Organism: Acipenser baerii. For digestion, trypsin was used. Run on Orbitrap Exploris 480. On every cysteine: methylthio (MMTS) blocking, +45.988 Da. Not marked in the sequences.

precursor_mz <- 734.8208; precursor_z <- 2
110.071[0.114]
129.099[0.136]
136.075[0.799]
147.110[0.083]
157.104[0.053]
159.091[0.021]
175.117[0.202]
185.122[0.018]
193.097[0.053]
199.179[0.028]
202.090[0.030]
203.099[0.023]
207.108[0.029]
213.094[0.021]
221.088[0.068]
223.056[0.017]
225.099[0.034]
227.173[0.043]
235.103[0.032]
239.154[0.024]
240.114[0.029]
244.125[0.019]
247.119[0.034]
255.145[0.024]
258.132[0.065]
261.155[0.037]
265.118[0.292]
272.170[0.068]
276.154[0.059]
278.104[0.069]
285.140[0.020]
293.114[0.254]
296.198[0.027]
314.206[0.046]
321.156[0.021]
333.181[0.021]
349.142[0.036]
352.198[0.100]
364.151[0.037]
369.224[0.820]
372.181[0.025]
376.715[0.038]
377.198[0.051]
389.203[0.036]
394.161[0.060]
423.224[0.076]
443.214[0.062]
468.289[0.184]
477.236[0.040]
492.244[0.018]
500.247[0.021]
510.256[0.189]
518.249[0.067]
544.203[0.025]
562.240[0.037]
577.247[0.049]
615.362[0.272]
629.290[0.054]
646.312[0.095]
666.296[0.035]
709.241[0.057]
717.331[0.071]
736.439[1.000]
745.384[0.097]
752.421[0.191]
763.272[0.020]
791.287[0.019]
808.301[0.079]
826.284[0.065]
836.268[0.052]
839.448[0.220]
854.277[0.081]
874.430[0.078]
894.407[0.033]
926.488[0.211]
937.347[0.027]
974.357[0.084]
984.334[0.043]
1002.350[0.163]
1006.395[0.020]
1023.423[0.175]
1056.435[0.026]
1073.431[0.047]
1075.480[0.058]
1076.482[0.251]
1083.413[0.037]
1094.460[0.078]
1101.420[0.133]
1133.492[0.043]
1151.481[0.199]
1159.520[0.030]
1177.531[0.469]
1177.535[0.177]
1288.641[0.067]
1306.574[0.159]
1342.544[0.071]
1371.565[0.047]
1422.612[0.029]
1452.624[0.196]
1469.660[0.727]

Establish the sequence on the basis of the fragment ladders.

The precursor ion (m/z 734.8208, charge 2+) has a neutral mass of 1467.627 Da.

y-ion ladder, read starting at the C-terminus, from H2O plus a proton (19.018):
y1 175.117: +156.099 = R
y2 272.170: +97.053 = P
y3 369.224: +97.054 = P
y4 468.289: +99.065 = V
y5 615.362: +147.073 = F
y6 752.421: +137.059 = H
y7 839.448: +87.027 = S
y8 926.488: +87.040 = S
y9 1075.480: +148.992 = C(+45.99)
From the end of the y ladder to the whole peptide (MH+): 393.15 = a gap that this step does not resolve

Reading from the N-terminal end, the b series starts at a proton (1.007):
b2 293.114: +292.107 = perhaps E + Y (order unknown)
b3 394.161: +101.047 = T
b? 854.277: +460.116 = a gap that this step does not resolve

Partial sequence: <292.107>TCSSHFVPPR.

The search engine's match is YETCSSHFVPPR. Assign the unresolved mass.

292.107: YE, 292.106 by calculation
Total: 1467.628 Da calculated, 1467.627 Da from the precursor.

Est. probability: 0.99
Fragment annotation:
m/z 369.224: y3
m/z 136.075: imm. Y
m/z 265.118: a2
m/z 615.362: y5
m/z 293.114: b2
m/z 839.448: y7
m/z 926.488: y8
m/z 175.117: y1
m/z 752.421: y6
m/z 468.289: y4
m/z 110.071: imm. H
m/z 352.198: y3-NH3
m/z 854.277: b7
m/z 272.170: y2
m/z 826.284: a7
m/z 394.161: b3
m/z 1075.480: y9
m/z 836.268: b7-H2O
m/z 376.715: y6^2
m/z 1159.520: y10-NH3
m/z 255.145: y2-NH3